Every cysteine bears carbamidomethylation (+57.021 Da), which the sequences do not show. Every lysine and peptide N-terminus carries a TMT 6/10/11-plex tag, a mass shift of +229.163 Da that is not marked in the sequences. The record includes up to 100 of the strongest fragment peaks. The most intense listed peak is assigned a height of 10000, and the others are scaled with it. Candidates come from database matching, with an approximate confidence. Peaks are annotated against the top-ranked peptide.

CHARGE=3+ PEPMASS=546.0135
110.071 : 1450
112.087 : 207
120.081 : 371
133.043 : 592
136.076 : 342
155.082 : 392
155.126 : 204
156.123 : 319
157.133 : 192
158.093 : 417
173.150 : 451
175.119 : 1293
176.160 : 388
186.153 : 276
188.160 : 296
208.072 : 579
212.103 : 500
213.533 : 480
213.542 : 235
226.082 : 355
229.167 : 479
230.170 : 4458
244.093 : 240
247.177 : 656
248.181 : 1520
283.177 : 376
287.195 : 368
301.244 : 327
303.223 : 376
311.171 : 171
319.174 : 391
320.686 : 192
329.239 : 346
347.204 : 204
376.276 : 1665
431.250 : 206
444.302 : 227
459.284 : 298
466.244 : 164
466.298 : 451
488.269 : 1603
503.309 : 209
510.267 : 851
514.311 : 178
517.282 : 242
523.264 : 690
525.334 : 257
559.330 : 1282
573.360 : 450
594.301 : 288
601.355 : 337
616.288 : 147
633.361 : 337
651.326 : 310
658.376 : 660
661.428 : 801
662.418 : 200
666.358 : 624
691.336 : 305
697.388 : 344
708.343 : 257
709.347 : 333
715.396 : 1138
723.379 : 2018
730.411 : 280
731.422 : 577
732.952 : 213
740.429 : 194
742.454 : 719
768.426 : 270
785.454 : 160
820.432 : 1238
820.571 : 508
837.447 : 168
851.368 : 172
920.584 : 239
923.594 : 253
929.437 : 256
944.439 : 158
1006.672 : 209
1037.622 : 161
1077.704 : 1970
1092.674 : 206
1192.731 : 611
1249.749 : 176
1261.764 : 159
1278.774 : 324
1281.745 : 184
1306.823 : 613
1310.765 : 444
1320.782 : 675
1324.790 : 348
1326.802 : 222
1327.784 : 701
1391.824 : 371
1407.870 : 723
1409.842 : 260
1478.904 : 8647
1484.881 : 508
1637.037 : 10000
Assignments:
376.28 y1
820.57 y3
1006.67 y5
1077.70 y6
1192.73 y7
444.30 b2
559.33 b3
303.22 a1
230.17 tag ion
Match: TIDASVSKK
P(correct): 90%
Other contenders: none
Mods: only the fixed ones | Monoisotopic mass: 1635.0176 Da | Matched intensity: 16% | Bond coverage: 5 of 8 | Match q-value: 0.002 | Protein's organism: Homo sapiens | Neutral mass: 1635.019 Da

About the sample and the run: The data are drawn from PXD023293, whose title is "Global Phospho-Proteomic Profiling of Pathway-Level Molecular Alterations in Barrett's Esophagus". The sample is from Homo sapiens. Experimental condition: material: esophageal biopsy; multiplexed: Barrett's esophagus, paired adjacent normal and non-Barrett's control biopsies. The protease used was trypsin. Instrument used: Q Exactive HF-X. Charge deconvolution was applied to those fragments whose charge was readable.